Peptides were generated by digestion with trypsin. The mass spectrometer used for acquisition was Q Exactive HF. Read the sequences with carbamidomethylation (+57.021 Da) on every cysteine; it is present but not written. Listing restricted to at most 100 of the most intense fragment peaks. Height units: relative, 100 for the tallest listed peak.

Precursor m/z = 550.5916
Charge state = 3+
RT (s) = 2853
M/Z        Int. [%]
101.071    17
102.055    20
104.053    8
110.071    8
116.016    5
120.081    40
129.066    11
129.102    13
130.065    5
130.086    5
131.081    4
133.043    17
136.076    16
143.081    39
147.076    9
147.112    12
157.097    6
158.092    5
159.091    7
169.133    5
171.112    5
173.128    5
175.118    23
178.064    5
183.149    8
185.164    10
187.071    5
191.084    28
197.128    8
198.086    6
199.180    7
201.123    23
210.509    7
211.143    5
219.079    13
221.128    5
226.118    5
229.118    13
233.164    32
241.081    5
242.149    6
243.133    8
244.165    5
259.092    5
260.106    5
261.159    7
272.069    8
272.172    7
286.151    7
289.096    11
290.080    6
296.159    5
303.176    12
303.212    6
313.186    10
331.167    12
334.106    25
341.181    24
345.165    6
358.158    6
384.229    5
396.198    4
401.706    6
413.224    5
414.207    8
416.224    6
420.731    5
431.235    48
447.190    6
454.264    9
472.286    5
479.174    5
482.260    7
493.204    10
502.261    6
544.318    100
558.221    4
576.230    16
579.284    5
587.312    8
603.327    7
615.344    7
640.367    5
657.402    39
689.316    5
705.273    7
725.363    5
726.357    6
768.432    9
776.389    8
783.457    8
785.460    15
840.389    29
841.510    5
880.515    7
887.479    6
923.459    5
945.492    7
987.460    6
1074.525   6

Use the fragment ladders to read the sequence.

Converting the precursor at m/z 550.5916 (3+) to neutral mass gives 1648.753 Da.

The y series is read from the C-terminus and starts from water plus a proton (19.018):
y1 175.118: +156.100 = R
y2 303.176: +128.058 = Q
y3 431.235: +128.059 = Q
y4 544.318: +113.083 = L/I
y5 657.402: +113.084 = L/I
y6 785.460: +128.058 = Q
y7 945.492: +160.032 = C(+57.02)
y8 1074.525: +129.033 = E
Subtract the last y ion from the whole peptide (MH+): 575.24 = residues left unassigned

Starting from a proton (1.007), the b series reads from the N-terminus:
b2 219.079: +218.072 = a gap (could be A + M(+15.99), or M + S, in either order)
b3 334.106: +115.027 = D
b4 447.190: +113.084 = L/I
b5 576.230: +129.040 = E
b6 705.273: +129.043 = E

Partial sequence: (218.072 Da)DLEECQLLQQR. L is written for L/I.

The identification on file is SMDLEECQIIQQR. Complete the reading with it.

218.072: SM, 218.073 by calculation
Its calculated mass is 1648.755 Da, and the precursor gives 1648.753.

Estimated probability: 99%
What each peak is: 101.071 imm. Q, 102.055 imm. E, 104.053 imm. M, 133.043 imm. C(cam), 158.092 y1-17, 175.118 y1, 191.084 a2, 219.079 b2, 286.151 y2-17, 303.176 y2, 334.106 b3, 358.158 int DLE, 413.224 y3-18, 414.207 y3-17, 431.235 y3, 447.190 b4, 544.318 y4, 558.221 b5-18, 576.230 b5, 657.402 y5, 705.273 b6, 768.432 y6-17, 785.460 y6, 945.492 y7, 1074.525 y8